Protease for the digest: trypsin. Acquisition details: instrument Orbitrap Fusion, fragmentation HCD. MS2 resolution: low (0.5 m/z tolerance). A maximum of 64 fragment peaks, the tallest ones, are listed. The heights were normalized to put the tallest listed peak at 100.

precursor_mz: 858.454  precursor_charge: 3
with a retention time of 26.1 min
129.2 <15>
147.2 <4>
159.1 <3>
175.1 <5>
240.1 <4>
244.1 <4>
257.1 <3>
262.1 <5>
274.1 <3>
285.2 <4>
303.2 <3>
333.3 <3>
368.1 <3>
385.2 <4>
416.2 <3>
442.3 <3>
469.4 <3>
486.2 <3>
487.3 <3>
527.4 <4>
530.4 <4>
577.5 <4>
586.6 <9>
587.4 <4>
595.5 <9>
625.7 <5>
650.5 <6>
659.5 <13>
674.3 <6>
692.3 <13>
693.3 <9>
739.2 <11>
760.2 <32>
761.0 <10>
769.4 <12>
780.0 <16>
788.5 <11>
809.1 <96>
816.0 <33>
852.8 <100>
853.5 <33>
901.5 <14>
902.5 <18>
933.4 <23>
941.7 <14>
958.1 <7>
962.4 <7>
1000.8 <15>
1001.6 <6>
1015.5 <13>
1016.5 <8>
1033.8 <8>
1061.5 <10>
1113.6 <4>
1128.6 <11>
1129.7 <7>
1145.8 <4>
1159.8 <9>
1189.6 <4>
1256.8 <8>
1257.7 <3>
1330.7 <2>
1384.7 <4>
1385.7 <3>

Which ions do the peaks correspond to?
y1-H2O	129.2
y1	147.2
a2	257.1
y2	303.2
y3	416.2
y4	530.4
b9^2+	595.5
b10-H2O^2+	650.5
b10^2+ or y5	659.5
b5-H2O	674.3
b5	692.3
b12^2+	780.0
y6	788.5
y19^3+	816.0
precursor-H2O^3+	852.8
y7	902.5
b7	933.4
y15^2+	941.7
b15^2+	958.1
y8	1015.5
y8 M+1	1016.5
b8	1061.5
y9	1128.6
y9 M+1	1129.7
b9	1189.6
y10	1256.8
y10 M+1	1257.7
y11	1384.7
y11 M+1	1385.7

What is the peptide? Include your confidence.
1. QRYEDQLKQQQLLNEENLRK: very high

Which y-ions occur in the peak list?
y1, y2, y3, y4, y6, y7, y8, y9, y10, y11, y15 and y19.